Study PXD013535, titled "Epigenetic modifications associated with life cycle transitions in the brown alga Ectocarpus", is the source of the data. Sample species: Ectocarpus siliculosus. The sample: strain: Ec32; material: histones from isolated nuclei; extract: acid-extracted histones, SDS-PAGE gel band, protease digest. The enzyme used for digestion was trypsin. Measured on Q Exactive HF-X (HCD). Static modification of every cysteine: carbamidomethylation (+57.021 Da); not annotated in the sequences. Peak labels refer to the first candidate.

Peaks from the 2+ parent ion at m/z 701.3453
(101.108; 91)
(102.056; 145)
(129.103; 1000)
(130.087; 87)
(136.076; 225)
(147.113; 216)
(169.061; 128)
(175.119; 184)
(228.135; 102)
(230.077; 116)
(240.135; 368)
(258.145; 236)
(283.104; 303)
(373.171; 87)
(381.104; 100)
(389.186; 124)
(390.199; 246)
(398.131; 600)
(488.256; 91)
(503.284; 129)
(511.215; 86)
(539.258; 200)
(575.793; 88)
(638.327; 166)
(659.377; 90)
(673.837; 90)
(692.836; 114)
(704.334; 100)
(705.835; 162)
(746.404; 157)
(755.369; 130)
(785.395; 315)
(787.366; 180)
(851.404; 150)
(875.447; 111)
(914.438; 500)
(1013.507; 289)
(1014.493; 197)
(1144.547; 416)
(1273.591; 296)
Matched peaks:
  101.108 a1
  102.056 Imm-E
  136.076 Imm-Y
  175.119 y1
  240.135 b2-H2O
  258.145 b2
  389.186 b3
  488.256 b4
  539.258 y4
  638.327 y5
  692.836 parent-NH3++
  785.395 y6
  914.438 y7
  1013.507 y8
  1144.547 y9
  1273.591 y10
Hits:
1) KEMVEFVSNYR (99%)
Modified residues: none; Formula: C62H96N16O19S; Calculated monoisotopic mass: 1400.6758 Da; Error: +0.2 ppm; Matched intensity: 45%; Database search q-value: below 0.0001; Source protein: Photosystem II 11 kDa protein (PSB, D8LJ72); Organism: Ectocarpus siliculosus; Order taken from the database: S8-Y10
Probably co-isolated: EGNDLYMEM(ox)KESGVINEK/3 at m/z 701.32, with y1 147.113, y3 390.199, y4 503.284, y6 659.377, y7 746.404, y8 875.447